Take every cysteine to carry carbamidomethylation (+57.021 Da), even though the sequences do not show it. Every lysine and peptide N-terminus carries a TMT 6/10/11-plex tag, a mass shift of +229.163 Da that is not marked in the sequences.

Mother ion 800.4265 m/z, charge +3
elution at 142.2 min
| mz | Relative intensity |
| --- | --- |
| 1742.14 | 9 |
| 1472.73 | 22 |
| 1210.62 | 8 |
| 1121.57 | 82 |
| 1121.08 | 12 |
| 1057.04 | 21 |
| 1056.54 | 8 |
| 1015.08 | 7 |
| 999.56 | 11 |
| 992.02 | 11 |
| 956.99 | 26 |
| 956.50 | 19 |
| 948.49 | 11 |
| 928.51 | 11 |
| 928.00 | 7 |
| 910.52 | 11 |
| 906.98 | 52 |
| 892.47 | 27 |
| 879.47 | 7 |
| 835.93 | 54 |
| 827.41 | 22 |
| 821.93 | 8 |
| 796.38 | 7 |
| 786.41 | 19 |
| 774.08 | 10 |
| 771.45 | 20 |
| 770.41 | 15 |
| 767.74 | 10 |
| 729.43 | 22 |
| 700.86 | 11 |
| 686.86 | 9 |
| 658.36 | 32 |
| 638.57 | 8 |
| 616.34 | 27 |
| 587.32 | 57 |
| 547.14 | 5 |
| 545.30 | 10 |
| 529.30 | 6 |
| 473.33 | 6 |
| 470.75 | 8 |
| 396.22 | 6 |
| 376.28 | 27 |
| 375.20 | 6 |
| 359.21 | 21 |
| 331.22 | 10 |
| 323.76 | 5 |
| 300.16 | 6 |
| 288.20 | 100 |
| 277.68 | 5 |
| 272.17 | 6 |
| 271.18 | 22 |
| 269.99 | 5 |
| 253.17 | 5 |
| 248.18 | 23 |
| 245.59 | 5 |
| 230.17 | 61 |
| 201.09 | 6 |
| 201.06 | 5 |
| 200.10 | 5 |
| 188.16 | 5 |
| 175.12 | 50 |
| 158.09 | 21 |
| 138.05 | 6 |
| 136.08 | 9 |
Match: ELDALRGQCQAQALAGAELR
Assignment confidence: 99%
Alternatives: nothing close
Precursor error: -0.5 ppm; Explained intensity: 63%; Cleavages seen: 13 of 19; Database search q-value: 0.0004; Protein: BICD family-like cargo adapter 2 (BICDL2, A1A5D9); Residues: 177-196; Protein's organism: Homo sapiens
Marked peaks:
mz,ion
158.09,y1-NH3
175.12,y1
200.10,int QA
201.09,int AE
230.17,whole tag
271.18,y2-NH3
288.20,y2
300.16,int LDA
331.22,a1
359.21,b1
545.30,y5
587.32,b3
616.34,y6
658.36,b4
700.86,b10++
729.43,y7
771.45,b5
827.41,b13-NH3++
835.93,b13++
892.47,b14++
906.98,y17++
910.52,b6-NH3
928.00,b15++
956.50,b16++
992.02,b17++
999.56,y10
1056.54,b18++
1472.73,y14

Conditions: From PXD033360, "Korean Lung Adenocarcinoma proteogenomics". Derived from Homo sapiens. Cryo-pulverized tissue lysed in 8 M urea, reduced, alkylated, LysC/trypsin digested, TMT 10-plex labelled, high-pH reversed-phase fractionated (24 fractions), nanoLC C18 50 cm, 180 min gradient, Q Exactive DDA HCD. Sample conditions: material: lung tissue; clinical group: never-smoker lung adenocarcinoma without EGFR or ALK alteration; extract: tryptic peptides, high-pH reversed-phase fraction, global proteome; fraction: 8. The proteins were cleaved with trypsin. Instrument: Q Exactive; fragmentation: HCD.